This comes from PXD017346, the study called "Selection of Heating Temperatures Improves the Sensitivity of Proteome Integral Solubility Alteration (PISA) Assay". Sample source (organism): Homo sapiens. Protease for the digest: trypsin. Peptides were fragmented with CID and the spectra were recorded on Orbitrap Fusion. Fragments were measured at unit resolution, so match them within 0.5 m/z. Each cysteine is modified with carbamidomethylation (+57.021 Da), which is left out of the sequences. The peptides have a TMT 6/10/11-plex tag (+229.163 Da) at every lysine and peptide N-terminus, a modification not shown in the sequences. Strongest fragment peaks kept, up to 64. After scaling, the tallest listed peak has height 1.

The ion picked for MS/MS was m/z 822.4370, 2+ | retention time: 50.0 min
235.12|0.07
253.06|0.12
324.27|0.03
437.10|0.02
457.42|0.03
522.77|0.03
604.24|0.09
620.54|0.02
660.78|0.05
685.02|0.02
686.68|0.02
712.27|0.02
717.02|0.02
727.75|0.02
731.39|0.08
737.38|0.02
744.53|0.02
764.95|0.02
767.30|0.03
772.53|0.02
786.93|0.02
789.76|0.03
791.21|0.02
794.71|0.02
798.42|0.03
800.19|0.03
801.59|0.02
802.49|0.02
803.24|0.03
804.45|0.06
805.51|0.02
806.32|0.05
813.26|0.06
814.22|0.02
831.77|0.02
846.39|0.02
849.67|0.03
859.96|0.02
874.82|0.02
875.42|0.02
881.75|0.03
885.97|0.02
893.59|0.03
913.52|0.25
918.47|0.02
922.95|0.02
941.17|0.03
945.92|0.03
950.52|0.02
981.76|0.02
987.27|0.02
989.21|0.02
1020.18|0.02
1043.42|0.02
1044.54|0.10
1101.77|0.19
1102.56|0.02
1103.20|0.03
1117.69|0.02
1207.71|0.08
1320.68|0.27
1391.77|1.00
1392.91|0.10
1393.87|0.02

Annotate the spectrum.
y2 +PH 253.06
y3 +A 324.27
y4 +L 437.10
y6 +MY 731.39
b5 798.42
b6 +D 913.52
b7 +M 1044.54
b8 +Y 1207.71
b9 +L 1320.68
b10 +A 1391.77
y2-H2O 235.12
b10 isotope 1392.91

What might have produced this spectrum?
DNLLLDMYLAPH
Confidence: 99%

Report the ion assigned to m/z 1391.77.
m/z 1391.77 is labelled b10, which refers to the first 10 residues (DNLLLDMYLA), charge 1+.

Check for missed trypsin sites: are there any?
Missed sites: 0.

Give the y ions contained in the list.
y2, y3, y4 and y6.

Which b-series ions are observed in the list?
b5, b6, b7, b8, b9 and b10.